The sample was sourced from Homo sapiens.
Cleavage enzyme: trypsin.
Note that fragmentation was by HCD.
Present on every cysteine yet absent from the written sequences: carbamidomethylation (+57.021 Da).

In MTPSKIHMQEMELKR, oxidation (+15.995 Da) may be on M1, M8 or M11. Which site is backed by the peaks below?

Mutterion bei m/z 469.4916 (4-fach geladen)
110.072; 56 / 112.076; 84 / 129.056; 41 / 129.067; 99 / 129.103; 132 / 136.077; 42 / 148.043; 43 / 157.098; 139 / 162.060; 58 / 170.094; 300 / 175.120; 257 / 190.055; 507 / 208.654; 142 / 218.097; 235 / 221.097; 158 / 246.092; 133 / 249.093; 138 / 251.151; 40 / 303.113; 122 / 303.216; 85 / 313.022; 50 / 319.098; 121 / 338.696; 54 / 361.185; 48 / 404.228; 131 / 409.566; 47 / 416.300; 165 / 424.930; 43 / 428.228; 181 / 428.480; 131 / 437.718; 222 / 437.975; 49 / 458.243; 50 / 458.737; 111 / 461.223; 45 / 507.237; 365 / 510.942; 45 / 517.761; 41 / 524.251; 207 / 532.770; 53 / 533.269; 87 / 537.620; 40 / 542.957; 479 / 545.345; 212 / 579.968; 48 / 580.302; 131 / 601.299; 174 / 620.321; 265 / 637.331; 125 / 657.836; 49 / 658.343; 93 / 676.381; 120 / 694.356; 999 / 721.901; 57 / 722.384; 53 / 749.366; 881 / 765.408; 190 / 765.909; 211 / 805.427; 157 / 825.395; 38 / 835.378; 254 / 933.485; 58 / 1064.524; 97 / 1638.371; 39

The ions y13^3 at 542.957, y9^2 at 601.299 and y12^2 at 765.408 fit M1 and not M8. The assignment to M1 agrees with y13^3 at 542.957, y9^2 at 601.299 and y12^2 at 765.408, while the assignment to M11 does not. The site turns out to be M1: M(+15.99)TPSKIHMQEMELKR.

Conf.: near certain, 99%
Peak assignments:
mz,ion
110.072,immonium H
175.120,y1
208.654,y3^2
221.097,a2
249.093,b2
303.216,y2
338.696,y5^2
416.300,y3
458.243,y7-H2O^2
458.737,y7-NH3^2
524.251,y8-NH3^2
532.770,y8^2
542.957,y13^3
545.345,y4
601.299,y9^2
657.836,y10^2
676.381,y5
765.408,y12^2
765.909,y12^2 isotope
805.427,y6
933.485,y7
1064.524,y8